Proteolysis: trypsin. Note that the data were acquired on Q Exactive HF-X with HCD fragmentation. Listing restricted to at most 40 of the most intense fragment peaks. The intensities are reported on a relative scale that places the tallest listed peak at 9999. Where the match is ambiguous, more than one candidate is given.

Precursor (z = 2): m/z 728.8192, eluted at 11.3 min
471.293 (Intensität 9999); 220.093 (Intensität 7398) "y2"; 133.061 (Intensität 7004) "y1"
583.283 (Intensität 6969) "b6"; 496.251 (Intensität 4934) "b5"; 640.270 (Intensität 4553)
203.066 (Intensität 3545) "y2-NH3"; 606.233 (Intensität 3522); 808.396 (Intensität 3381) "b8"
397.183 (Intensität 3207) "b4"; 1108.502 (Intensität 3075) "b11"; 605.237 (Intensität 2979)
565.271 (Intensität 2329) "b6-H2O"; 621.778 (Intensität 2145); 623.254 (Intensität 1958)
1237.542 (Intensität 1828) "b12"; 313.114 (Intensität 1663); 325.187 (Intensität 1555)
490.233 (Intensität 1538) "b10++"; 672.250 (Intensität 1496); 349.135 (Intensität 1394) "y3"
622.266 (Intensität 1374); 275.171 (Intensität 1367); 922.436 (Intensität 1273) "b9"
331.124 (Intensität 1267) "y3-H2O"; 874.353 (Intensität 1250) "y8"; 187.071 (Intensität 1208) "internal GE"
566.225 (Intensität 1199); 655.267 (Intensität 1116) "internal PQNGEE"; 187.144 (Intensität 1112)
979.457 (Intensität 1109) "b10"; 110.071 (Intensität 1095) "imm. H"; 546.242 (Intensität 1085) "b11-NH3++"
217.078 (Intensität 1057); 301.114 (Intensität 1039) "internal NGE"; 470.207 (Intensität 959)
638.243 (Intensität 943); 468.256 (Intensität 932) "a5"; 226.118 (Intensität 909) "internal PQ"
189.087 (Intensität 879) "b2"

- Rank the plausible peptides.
  TSAHVSPQNGEESN 99%

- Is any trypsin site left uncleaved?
  No, none.